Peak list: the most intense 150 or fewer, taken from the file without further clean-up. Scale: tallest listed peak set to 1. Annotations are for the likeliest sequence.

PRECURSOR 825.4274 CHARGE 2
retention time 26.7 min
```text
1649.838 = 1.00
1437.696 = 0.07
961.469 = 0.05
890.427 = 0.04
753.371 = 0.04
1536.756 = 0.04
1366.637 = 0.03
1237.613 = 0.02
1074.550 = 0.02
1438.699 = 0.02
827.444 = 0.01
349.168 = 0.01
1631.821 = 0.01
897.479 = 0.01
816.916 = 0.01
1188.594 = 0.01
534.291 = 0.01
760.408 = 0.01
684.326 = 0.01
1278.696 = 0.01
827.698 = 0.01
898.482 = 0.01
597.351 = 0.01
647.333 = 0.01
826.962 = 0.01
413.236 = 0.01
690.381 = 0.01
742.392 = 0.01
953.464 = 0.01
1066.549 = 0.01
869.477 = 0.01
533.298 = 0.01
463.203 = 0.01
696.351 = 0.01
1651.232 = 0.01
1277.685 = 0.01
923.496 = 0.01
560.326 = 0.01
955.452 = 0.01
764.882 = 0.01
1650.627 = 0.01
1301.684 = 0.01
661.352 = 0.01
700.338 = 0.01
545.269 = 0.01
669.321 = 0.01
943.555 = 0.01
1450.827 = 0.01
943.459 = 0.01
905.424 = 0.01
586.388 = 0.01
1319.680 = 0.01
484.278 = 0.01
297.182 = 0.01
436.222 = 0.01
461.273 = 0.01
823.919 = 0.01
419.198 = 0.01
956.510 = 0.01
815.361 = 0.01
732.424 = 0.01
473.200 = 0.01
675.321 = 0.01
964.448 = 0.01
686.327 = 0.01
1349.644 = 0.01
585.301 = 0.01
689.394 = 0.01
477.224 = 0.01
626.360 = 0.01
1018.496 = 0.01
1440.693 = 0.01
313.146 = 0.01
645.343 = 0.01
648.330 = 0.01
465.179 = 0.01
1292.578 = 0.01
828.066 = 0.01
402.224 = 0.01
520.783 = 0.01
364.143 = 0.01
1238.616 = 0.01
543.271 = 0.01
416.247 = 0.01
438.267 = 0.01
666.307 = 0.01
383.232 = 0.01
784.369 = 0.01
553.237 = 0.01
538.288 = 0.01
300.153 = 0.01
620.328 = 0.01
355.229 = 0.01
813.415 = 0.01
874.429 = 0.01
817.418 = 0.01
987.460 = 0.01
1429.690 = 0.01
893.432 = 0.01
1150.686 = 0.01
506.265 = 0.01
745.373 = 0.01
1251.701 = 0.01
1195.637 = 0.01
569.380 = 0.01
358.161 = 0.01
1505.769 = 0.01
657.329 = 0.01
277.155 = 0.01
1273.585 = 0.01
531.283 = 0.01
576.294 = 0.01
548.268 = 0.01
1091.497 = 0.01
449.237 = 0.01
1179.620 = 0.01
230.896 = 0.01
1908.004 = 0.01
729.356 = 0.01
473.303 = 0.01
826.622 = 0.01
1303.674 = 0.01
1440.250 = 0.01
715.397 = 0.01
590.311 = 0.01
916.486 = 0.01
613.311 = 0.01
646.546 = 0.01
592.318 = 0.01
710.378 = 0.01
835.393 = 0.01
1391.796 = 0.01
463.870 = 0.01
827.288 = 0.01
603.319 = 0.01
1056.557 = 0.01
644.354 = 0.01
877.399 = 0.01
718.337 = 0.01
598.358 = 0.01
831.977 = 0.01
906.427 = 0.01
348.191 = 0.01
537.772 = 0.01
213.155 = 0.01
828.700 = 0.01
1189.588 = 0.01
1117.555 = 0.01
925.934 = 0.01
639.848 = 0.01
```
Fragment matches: 349.17 y3, 533.30 y5, 696.35 y6, 753.37 y7, 890.43 y8, 961.47 y9, 1074.55 y10, 537.77 y10 2+, 1237.61 y11, 1366.64 y12, 1437.70 y13, 1536.76 y14, 213.16 b2, 413.24 b4, 576.29 b5, 689.39 b6, 760.41 b7, 897.48 b8, 449.24 b8 2+, 1117.56 b10, 1188.59 b11, 1301.68 b12, 943.46 y9-H2O, 1056.56 y10-H2O, 1349.64 y12-NH3, 675.32 y12-NH3 2+, 732.42 a7, 869.48 a8, 816.92 parent-NH3 2+, 1649.84 parent, 300.15 int VAE, 348.19 int YLA, 817.42 parent-NH3 2+ 13C, 898.48 b8 13C, 1189.59 b11 13C, 1238.62 y11 13C, 1438.70 y13 13C
Call: IVAEYLAHGYAISDK 99%
Elemental formula: C76H116N18O23
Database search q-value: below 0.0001
Source protein: RRM domain-containing protein (PDIGIT_LOCUS13774, A0A9W4XR55)
Position in protein: 109-123
Residues whose order the peaks leave open: S13-K15

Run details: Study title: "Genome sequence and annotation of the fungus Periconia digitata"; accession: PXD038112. The sample comes from Periconia digitata. Experimental condition: strain: Y3 (CNCM I-4278); material: mycelium. Proteolysis: trypsin. The spectra were recorded on timsTOF Pro.